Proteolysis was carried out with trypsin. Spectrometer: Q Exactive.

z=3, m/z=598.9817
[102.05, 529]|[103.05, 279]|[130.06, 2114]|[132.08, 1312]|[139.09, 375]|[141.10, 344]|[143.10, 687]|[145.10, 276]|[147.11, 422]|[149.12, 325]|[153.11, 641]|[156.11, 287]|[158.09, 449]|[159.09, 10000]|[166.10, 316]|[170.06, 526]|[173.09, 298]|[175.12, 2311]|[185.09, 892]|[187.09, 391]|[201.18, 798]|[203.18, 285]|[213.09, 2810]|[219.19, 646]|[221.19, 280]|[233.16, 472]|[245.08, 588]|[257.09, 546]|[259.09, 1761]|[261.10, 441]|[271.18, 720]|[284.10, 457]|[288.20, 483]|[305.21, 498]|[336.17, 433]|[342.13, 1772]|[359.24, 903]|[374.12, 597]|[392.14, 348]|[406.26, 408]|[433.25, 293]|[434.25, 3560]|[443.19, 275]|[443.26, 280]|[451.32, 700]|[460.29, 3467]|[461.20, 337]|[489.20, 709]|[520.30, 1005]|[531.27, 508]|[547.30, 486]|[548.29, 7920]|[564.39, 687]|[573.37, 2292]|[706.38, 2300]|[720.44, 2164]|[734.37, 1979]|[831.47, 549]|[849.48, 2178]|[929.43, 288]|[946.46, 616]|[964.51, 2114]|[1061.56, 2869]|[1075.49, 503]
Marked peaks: imm W = 159.09; b2 = 548.29; b1 = 434.25; y4 = 460.29; y9 = 1061.56; int. PD = 213.09; y1 = 175.12; a3 = 706.38; y5 = 573.37; y7 = 849.48; y6 = 720.44; y8 = 964.51; b3 = 734.37; int. PDE = 342.13; a2 = 520.30; y3 = 359.24; int. PD-CO = 185.09; y2-NH3 = 271.18; int. PDEF = 489.20; b5 = 946.46; int. DE = 245.08; y7-H2O = 831.47; imm E = 102.05; b6 = 1075.49; y2 = 288.20; y1-NH3 = 158.09; a1 = 406.26; int. DEF = 392.14; int. TA = 173.09; b5-NH3 = 929.43; y4-NH3 = 443.26; int. TA-CO = 145.10
Putative peptide: (+304.21)-ENWPDEFITALR, probability 99%
PTMs: an iTRAQ 8-plex tag on the N-terminus | Theoretical neutral mass: 1793.9255 Da | Matched intensity: 76%